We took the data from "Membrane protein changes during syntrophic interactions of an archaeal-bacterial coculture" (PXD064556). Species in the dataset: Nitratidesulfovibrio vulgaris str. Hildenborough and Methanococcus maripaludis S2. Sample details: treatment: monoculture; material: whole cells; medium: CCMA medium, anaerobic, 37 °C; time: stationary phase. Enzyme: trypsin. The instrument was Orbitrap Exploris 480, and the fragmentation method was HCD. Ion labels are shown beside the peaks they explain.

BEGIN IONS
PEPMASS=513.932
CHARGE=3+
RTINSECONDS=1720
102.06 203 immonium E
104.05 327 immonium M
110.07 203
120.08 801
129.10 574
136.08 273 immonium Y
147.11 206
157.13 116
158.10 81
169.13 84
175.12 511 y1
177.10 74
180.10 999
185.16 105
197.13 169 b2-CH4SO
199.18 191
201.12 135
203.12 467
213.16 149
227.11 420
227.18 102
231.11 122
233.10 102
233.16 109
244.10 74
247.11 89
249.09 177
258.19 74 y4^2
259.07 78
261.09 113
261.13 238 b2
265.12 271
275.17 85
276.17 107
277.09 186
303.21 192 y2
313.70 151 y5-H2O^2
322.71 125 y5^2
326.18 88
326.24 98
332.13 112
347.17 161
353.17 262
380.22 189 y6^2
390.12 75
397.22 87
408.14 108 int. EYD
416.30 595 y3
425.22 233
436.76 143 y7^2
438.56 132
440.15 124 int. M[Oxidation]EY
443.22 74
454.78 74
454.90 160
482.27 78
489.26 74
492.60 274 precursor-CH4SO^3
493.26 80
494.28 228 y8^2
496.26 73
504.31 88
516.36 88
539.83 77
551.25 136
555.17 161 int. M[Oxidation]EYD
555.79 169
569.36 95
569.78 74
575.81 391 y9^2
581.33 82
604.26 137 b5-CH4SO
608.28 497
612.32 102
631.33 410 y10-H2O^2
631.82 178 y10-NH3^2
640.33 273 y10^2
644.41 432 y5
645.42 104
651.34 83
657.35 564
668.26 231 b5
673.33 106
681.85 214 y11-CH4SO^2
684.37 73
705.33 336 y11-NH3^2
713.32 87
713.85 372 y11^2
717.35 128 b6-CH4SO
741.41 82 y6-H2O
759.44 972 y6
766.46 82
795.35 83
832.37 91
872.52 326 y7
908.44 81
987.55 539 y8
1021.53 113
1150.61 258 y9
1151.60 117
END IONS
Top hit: IM[Oxidation]EYDIDEVLKR
Estimated probability: 99%
Mods: oxidation on M2 | Elemental formula: C67H110N16O23S | Cleavages seen: 11 of 11 | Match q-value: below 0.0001 | Measured neutral mass: 1538.774 Da